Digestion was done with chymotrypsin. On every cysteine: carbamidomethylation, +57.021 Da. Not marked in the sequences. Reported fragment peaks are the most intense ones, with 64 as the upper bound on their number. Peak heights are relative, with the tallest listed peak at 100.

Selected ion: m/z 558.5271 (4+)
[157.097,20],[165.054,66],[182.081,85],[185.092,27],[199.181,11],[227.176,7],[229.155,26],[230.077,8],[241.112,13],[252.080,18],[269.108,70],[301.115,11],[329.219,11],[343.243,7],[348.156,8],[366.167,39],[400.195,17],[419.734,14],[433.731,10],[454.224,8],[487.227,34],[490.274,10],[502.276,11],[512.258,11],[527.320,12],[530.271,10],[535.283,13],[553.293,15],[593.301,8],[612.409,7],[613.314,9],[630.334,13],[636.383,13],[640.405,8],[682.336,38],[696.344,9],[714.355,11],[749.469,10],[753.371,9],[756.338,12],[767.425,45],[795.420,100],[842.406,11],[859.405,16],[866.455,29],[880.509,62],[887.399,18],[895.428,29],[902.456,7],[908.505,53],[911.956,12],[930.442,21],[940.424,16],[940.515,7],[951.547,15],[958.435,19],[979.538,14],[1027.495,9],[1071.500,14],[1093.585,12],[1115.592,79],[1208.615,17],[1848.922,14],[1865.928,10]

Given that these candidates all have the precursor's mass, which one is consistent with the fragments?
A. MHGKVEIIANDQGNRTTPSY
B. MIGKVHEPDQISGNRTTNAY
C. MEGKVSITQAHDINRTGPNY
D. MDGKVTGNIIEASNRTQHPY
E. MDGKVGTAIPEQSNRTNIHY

The peptide is MHGKVEIIANDQGNRTTPSY (A). Compare the matched b and y ions: 14 for A, 2 for B, 1 for C, 1 for D and 1 for E.

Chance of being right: 0.99
Marked peaks:
* 795.420 = b7
* 182.081 = y1
* 269.108 = b2
* 880.509 = a8
* 908.505 = b8
* 767.425 = a7
* 366.167 = y3
* 682.336 = b6
* 895.428 = y8
* 185.092 = int(PS)
* 157.097 = int(PS-CO)
* 1208.615 = b11
* 553.293 = b5
* 951.547 = a9
* 1848.922 = b17-NH3
* 979.538 = b9
* 241.112 = a2
* 535.283 = b5-H2O
* 1093.585 = b10
* 199.181 = int(II-CO)
* 301.115 = int(AND)
* 490.274 = b9++
* 1865.928 = b17
* 230.077 = int(ND)
* 348.156 = y3-H2O
* 454.224 = b4
* 227.176 = int(II)